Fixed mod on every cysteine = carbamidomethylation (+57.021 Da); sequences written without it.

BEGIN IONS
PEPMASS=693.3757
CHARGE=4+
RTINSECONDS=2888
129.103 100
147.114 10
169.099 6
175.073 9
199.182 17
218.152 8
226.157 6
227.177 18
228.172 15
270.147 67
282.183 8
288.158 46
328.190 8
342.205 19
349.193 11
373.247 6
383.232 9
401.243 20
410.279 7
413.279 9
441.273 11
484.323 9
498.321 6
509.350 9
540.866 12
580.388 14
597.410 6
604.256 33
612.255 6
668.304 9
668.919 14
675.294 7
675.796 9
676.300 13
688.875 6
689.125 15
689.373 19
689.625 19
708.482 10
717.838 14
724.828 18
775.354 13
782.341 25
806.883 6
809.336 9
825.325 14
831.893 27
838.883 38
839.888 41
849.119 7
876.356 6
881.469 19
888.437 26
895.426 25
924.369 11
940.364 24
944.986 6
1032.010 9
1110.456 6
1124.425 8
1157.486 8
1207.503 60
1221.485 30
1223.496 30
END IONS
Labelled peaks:
m/z 147.114: y(1) +K
m/z 218.152: y(2) +A
m/z 349.193: y(3) +M
m/z 809.336: y(7)
m/z 924.369: y(8) +D
m/z 1110.456: y(9) +W
m/z 1207.503: y(10) +P
m/z 604.256: y(10)++
m/z 668.304: y(11)++ +K
m/z 717.838: y(12)++ +V
m/z 775.354: y(13)++ +D
m/z 831.893: y(14)++ +L
m/z 888.437: y(15)++ +L
m/z 944.986: y(16)++ +I
m/z 1032.010: y(18)++ +SS
m/z 849.119: y(23)+++
m/z 881.469: y(24)+++ +P
m/z 226.157: b(2) +KP
m/z 410.279: b(4) +AL
m/z 509.350: b(5) +V
m/z 580.388: b(6) +A
m/z 708.482: b(7) +K
m/z 498.321: b(10)++ +SSI
m/z 668.919: b(13)++ +LLD
m/z 129.103: y(1)-H2O
m/z 676.300: y(6)-H2O
m/z 282.183: b(6)-NH3++
m/z 688.875: precursor-H2O++++
m/z 689.125: precursor-NH3++++
m/z 270.147: int SSI-H2O
m/z 288.158: int SSI
m/z 328.190: int LDV
m/z 342.205: int LLD
m/z 401.243: int SSIL
m/z 441.273: int LLDV
m/z 689.373: precursor-NH3++++ 13C
m/z 689.625: precursor-NH3++++ 13C2
Match: KPALVAKSSILLDVKPWDDETDMAK
ID confidence: 99%
Modifications: none
Monoisotopic mass: 2769.4623 Da
Intensity explained: 63%
Bonds covered: 19 of 24
Source protein: Elongation factor 1-beta (EEF1B2, P24534)
Position in protein: 133-157
Protein's organism: Homo sapiens
Precursor neutral mass: 2769.474 Da
Order not shown by the fragments: A3-L4, D19-D22

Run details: Species sampled: Homo sapiens. The digesting enzyme was trypsin. Fragmentation: HCD.